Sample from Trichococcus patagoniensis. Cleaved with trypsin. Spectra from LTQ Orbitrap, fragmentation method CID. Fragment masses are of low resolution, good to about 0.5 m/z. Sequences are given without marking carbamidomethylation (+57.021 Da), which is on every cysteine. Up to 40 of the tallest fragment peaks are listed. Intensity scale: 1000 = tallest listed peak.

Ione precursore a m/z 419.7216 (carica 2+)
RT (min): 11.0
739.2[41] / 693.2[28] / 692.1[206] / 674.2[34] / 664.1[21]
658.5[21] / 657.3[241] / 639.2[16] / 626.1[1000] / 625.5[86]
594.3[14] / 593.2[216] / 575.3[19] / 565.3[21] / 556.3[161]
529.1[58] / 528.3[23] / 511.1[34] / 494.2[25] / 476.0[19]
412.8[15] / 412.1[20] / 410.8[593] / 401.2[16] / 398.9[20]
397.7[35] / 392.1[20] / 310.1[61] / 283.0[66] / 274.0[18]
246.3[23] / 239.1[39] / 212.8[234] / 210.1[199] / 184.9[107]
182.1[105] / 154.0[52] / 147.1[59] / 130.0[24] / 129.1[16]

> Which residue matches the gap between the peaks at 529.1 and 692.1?
Observed difference: 163.0. Matching residue: tyrosine (Y). Residue mass: 163.1.

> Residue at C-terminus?
Lysine (K)

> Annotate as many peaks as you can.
{"y1-NH3": 130.0, "y1": 147.1, "a2": 184.9, "b2": 212.8, "y2": 310.1, "parent-H2O(2+)": 410.8, "b5-H2O": 511.1, "b5": 529.1, "y5": 626.1, "b6-H2O": 674.2, "b6": 692.1, "b6 M+1": 693.2, "y6": 739.2}

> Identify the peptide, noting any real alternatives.
VISNDYK
Confidence in the match: 95%

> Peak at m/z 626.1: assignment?
You are looking at y5 at m/z 626.1, which corresponds to the last 5 residues (SNDYK), charge 1+.